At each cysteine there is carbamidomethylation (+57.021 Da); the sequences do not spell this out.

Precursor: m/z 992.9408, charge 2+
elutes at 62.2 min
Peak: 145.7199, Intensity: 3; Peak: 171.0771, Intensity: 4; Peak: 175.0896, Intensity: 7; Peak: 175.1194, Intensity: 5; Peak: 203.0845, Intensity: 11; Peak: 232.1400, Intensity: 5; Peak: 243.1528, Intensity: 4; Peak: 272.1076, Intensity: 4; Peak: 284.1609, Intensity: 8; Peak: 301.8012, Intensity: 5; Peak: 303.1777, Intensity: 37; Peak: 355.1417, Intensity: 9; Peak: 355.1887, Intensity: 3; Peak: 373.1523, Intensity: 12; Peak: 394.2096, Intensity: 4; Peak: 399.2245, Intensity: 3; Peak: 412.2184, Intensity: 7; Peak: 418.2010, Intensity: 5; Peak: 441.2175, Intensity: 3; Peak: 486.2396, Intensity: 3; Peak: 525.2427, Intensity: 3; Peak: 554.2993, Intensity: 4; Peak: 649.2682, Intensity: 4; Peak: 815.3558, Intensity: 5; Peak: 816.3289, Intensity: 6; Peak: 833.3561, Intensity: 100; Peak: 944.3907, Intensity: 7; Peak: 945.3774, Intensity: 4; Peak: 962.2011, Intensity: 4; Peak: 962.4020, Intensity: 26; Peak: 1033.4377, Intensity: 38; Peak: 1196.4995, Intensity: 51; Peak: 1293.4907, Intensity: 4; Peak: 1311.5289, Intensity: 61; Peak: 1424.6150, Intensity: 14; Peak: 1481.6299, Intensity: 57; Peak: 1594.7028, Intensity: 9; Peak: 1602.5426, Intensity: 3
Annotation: {"a2": 175.0896, "y1": 175.1194, "b2": 203.0845, "y2": 232.1400, "b3-H2O": 272.1076, "y3": 303.1777, "b4-H2O": 373.1523, "internal LGID": 399.2245, "y4": 418.2010, "b5-H2O": 486.2396, "y6": 649.2682, "y8-H2O": 815.3558, "y8-NH3": 816.3289, "y8": 833.3561, "y9-H2O": 944.3907, "y9-NH3": 945.3774, "y9": 962.4020, "y10": 1033.4377, "y11": 1196.4995, "y12": 1311.5289, "y13": 1424.6150, "y14": 1481.6299, "y15": 1594.7028}
Top candidate: AMSTLGIDYAEPSCADAGR 99%
Formula: C81H129N23O31S2
Calculated monoisotopic mass: 1983.8666 Da
Error: +0.2 ppm
Intensity explained: 87%
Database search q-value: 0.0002
Protein: Guanine nucleotide-binding protein G(t) subunit alpha-2 (Gnat2, P50149)
Observed mass: 1983.867 Da
Order taken from the database: A1-M2, S3-T4, P12-S13, C14-A15

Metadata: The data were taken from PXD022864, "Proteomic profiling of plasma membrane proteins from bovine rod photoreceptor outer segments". The study covers Bos taurus and Mus musculus. Sample conditions: material: retina serial section; section number: 5. Cleavage enzyme: trypsin. Measured on Q Exactive HF (HCD).